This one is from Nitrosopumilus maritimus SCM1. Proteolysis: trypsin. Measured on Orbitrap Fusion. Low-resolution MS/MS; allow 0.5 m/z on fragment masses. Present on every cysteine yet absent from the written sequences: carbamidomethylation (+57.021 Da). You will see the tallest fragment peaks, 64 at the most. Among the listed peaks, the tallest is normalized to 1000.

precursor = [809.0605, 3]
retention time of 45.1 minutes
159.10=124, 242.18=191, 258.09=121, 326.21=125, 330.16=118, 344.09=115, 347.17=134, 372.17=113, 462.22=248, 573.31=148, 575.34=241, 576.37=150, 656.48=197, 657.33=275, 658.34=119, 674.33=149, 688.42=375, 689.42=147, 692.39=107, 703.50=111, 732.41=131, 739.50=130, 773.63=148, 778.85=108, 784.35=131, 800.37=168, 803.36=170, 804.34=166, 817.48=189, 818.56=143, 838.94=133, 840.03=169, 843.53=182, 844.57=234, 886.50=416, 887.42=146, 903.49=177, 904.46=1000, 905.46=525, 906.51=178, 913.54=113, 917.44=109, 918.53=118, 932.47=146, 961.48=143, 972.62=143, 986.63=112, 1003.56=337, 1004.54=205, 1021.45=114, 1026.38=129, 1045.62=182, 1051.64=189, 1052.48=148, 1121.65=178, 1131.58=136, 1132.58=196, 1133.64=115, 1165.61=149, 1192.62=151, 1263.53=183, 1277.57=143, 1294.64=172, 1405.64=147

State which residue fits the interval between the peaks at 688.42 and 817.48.
The interval measures 129.06 and matches glutamate (E), residue mass 129.04.

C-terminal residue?
Lysine (K).

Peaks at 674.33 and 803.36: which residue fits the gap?
With a residue mass of 129.04, glutamate (E) matches the gap of 129.03.

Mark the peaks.
347.17 (y3), 462.22 (y4), 575.34 (y5), 688.42 (y6), 817.48 (y7), 1051.64 (y9), 1165.61 (y10), 1294.64 (y11), 674.33 (b6), 803.36 (b7), 1003.56 (b9), 1131.58 (b10), 330.16 (y3-NH3), 1277.57 (y11-NH3), 1405.64 (y12-NH3), 657.33 (b6-NH3), 258.09 (b2 or y2-H2O), 886.50 (y8-H2O or b8-H2O), 904.46 (y8 or b8), 658.34 (b6-NH3 isotope), 689.42 (y6 isotope), 1004.54 (b9 isotope), 1052.48 (y9 isotope)

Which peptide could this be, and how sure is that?
KESESLETVQENFSELLDAEK
Posterior probability: 99%
Next best: none in contention

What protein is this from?
Protein GrpE (Nmar_0095, A9A134), residues 25 to 45.

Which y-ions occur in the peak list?
y3, y4, y5, y6, y7, y9, y10 and y11.

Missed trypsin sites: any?
Yes; the enzyme missed 1, after K1.

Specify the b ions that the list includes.
b6, b7, b9 and b10.